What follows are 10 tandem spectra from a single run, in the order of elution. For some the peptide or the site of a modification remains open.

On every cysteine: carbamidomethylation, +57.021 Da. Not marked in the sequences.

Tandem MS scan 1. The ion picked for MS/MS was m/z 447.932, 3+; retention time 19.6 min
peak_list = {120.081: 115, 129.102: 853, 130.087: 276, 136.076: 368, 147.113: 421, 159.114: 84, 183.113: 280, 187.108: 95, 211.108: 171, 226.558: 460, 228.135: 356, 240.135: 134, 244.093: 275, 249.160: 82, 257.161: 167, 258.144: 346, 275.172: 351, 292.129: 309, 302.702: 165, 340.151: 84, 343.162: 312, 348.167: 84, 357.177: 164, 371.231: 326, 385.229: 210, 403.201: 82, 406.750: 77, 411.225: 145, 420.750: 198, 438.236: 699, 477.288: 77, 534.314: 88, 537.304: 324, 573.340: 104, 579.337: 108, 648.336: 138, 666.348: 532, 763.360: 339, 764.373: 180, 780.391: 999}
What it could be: {"RKSIFHALNQK": 0.75}
Assigned peaks: y1 147.113, y2 275.172, y5 573.340, b6^2+ 385.229, b7^2+ 420.750, b8^2+ 477.288, b9^2+ 534.314, y1-H2O 129.102, y1-NH3 130.087, y2-H2O 257.161, y2-NH3 258.144, immonium F 120.081
Further peaks fit a co-eluting peptide: INEVYQK (2+, m/z 447.24): b2 228.135, b3 357.177, y3 438.236, y4 537.304, y5 666.348, y6 780.391

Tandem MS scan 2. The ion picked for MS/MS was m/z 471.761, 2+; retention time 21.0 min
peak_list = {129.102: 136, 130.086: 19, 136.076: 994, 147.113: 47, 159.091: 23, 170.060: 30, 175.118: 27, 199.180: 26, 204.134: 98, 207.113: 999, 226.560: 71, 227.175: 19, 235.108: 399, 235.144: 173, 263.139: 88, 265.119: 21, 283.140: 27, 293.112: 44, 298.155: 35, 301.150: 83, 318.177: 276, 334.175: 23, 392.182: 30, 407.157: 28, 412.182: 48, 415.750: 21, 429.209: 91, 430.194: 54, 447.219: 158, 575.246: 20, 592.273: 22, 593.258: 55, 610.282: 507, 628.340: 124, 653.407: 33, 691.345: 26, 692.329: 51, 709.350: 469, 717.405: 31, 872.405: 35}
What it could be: unidentified
Some peaks fit a peptide that may have been co-isolated: AYVYENGK (2+, m/z 472.23): y1 147.113, y2 204.134, b2 235.108, y3 318.177, b3 334.175, y4 447.219, y5 610.282, y6 709.350

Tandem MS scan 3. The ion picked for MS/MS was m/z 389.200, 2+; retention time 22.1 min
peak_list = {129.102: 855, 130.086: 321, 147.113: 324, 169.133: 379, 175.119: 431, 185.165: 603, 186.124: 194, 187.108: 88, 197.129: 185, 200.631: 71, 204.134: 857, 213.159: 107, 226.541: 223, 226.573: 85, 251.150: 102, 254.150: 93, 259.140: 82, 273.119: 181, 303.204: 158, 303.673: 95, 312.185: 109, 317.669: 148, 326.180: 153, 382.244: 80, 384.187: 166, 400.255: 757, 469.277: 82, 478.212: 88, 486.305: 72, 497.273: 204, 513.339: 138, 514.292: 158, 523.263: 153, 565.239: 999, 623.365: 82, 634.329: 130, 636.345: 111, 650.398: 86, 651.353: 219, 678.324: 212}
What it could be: {"VLSGMDR": 0.70}
Assigned peaks: y1 175.119, y4 478.212, y5 565.239, y6 678.324, b2 213.159, y2-NH3 273.119, a2 185.165

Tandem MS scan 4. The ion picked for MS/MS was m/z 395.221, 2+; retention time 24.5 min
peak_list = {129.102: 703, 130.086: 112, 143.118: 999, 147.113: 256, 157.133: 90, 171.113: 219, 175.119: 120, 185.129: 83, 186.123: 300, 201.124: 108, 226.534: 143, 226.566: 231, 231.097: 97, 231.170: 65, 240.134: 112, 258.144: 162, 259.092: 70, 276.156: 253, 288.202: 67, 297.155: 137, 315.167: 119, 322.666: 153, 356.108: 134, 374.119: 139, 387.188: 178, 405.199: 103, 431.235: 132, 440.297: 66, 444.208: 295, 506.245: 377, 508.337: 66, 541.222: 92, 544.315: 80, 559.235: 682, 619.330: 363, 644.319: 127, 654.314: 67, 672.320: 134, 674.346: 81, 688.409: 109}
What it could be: {"GLITEEK": 0.95}
Bonds covered: 5 of 6; From protein: Chemotaxis protein CheA (Ferpe_0477, H9UAS3); Residues: 474-480
Assigned peaks: y1 147.113, y2 276.156, y3 405.199, y4 506.245, y5 619.330, b2 171.113, y1-H2O 129.102, y1-NH3 130.086, y2-H2O 258.144, y3-H2O 387.188, a2 143.118

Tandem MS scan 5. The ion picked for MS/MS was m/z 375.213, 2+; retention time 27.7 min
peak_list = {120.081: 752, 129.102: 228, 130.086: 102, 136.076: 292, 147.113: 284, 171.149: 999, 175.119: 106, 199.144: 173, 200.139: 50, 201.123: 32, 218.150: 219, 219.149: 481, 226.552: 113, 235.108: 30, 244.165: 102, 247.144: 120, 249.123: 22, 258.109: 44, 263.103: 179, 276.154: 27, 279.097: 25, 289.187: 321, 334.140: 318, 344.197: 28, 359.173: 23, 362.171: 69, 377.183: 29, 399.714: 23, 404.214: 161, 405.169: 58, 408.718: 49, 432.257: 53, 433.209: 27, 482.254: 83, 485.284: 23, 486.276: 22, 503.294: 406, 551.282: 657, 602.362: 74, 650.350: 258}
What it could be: {"VVFDAAK": 0.98}
Bonds covered: 6 of 6; From protein: Transcriptional regulator/sugar kinase (Ferpe_0326, H9UAC4); Residues: 213-219
Assigned peaks: y1 147.113, y2 218.150, y3 289.187, y4 404.214, y5 551.282, y6 650.350, b2 199.144, y1-H2O 129.102, y1-NH3 130.086, y2-H2O 200.139, y2-NH3 201.123, a2 171.149, VF-CO internal 219.149, FD-CO internal 235.108, VF internal 247.144, DAA internal 258.109, FD internal 263.103, FDA internal 334.140, VFD internal 362.171, VFDA internal 433.209, immonium F 120.081

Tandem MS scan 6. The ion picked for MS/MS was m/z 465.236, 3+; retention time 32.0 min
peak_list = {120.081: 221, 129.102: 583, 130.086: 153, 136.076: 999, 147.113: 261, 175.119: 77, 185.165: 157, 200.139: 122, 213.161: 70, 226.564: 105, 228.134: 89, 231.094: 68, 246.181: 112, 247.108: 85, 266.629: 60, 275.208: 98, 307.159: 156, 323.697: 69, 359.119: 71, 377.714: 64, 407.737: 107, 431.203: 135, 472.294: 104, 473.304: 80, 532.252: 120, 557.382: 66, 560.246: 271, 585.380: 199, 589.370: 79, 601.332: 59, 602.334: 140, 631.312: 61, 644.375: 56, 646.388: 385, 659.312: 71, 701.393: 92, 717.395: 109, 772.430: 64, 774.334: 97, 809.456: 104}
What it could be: {"EYREVDENLVK": 0.90}
Bonds covered: 3 of 10; From protein: Reverse gyrase (rgy, H9UDK4); Residues: 748-758
Assigned peaks: y1 147.113, y2 246.181, y4 473.304, y1-H2O 129.102, y1-NH3 130.086, b3-H2O 431.203, b4-H2O 560.246, b5-H2O 659.312, b6-H2O 774.334, DEN internal 359.119, immonium Y 136.076
Further peaks fit a co-eluting peptide: KVLMLYGGGSIKK (3+, m/z 465.28): y2 275.208, b4 472.294, b5 585.380, y6 589.370, y7 646.388, y8 809.456

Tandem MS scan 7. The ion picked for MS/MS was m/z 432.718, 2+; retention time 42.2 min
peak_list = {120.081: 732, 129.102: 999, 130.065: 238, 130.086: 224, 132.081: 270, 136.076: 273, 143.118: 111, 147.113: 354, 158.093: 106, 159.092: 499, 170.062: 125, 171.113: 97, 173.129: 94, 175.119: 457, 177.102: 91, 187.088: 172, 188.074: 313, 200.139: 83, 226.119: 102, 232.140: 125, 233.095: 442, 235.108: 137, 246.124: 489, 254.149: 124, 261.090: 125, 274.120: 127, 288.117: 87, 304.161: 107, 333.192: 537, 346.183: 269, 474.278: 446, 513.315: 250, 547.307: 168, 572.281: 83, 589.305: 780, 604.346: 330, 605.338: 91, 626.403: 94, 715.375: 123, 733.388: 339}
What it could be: {"MEGTIWK": 0.70}
Assigned peaks: y1 147.113, y2 333.192, y5 604.346, y6 733.388, b2 261.090, y1-H2O 129.102, y1-NH3 130.086, y6-H2O 715.375, a2 233.095, EGT internal 288.117, immonium W 159.092

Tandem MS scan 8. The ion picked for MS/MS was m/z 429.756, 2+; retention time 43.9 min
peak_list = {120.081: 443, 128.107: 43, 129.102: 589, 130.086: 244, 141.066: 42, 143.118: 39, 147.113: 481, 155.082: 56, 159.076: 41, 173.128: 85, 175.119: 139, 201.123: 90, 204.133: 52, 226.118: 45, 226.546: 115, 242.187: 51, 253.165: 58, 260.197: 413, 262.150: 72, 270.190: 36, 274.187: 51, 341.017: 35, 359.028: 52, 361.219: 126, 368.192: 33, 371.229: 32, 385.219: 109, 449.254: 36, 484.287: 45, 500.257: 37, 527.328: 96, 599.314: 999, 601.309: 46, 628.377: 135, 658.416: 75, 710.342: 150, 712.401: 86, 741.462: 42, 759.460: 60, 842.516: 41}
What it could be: none found

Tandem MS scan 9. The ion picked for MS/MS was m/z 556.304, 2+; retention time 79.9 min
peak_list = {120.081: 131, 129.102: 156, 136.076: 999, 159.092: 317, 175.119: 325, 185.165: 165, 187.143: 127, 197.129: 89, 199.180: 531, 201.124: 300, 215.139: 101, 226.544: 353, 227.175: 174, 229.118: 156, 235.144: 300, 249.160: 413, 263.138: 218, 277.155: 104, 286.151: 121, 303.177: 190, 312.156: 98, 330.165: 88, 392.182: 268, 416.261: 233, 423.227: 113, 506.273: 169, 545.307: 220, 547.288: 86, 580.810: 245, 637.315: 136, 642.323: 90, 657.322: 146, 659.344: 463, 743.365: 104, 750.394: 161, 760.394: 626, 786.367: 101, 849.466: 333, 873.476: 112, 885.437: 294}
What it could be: {"YVVLMPFSR": 0.75}
Assigned peaks: y1 175.119, y4 506.273, y5 637.315, y6 750.394, y7 849.466, b2 263.138, a2 235.144, p-H2O^2+ 547.288, immonium F 120.081, immonium Y 136.076

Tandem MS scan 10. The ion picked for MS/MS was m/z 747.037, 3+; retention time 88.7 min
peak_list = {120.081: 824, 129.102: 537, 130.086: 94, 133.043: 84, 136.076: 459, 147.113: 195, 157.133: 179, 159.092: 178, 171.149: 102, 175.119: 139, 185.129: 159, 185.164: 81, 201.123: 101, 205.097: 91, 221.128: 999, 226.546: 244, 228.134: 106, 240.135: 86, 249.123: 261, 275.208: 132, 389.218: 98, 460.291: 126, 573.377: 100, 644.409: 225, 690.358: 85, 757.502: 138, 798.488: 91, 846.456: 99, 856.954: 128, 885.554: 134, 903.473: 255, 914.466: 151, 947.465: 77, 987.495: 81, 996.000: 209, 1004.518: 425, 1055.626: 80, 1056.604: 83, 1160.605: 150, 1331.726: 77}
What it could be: {"TFYDSFFEFGLRPDIEKK": 0.90}
Bonds covered: 7 of 17; From protein: Carbohydrate ABC transporter membrane protein 1, CUT1 family (Ferpe_0505, H9UAV0); Residues: 33-50
Assigned peaks: y1 147.113, y2 275.208, y9 1055.626, y11 1331.726, y14^2+ 856.954, y15^2+ 914.466, y16^2+ 996.000, b2 249.123, y1-H2O 129.102, y1-NH3 130.086, a2 221.128, FG internal 205.097, immonium F 120.081, immonium Y 136.076

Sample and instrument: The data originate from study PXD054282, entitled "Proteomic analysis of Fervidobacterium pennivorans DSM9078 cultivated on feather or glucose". The analysed material came from Fervidobacterium pennivorans DSM 9078. Sample details: strain: DSM 9078; genome: CP003260. Proteins were digested with trypsin. The experiment used Orbitrap Exploris 480 as its mass spectrometer.